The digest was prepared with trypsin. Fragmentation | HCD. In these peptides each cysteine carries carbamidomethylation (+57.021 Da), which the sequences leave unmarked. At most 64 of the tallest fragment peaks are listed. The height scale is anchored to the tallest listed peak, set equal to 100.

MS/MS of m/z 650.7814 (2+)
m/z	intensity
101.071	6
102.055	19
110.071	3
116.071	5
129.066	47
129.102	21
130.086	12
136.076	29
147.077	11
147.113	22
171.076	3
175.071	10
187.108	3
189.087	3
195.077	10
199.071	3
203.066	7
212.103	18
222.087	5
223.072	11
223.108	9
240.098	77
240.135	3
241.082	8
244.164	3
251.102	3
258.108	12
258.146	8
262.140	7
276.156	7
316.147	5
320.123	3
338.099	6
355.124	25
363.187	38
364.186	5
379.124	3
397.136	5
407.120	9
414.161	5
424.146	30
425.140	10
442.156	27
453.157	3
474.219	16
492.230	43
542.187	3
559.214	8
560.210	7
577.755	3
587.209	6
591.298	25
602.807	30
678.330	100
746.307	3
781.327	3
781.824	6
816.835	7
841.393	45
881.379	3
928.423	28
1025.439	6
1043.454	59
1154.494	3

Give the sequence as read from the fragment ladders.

Neutral precursor mass: 1299.548 Da, from m/z 650.7814 at charge 2+.

y ladder as read from the C-terminus, with water plus a proton (19.018) as the base:
y1 147.113: +128.095 = K
y2 276.156: +129.043 = E
y3 363.187: +87.031 = S
y4 492.230: +129.043 = E
y5 591.298: +99.068 = V
y6 678.330: +87.032 = S
y7 841.393: +163.063 = Y
y8 928.423: +87.030 = S
y9 1043.454: +115.031 = D
Last y ion to whole peptide (MH+): 257.10 = maybe A + W, or C(+57.02) + P, or E + Q; order not shown

The steps fix (257.10 Da)DSYSVESEK, where a mass stands for residues that they leave open.

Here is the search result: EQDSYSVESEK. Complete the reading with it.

257.10 Da is EQ, whose residues add up to 257.101.
Calculated mass 1299.547 Da; observed 1299.548 Da.

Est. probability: 99%
Explained peaks: 147.113 = y1, 276.156 = y2, 363.187 = y3, 492.230 = y4, 591.298 = y5, 678.330 = y6, 841.393 = y7, 928.423 = y8, 1043.454 = y9, 258.108 = b2, 129.102 = y1-H2O, 130.086 = y1-NH3, 258.146 = y2-H2O, 474.219 = y4-H2O, 1025.439 = y9-H2O, 1154.494 = y10-NH3, 240.098 = b2-H2O, 241.082 = b2-NH3, 355.124 = b3-H2O, 442.156 = b4-H2O, 102.055 = a1, 175.071 = int. DS-CO, 187.108 = int. SV, 203.066 = int. DS, 223.108 = int. SY-CO, 251.102 = int. SY, 316.147 = int. SVE, 101.071 = imm. Q, 136.076 = imm. Y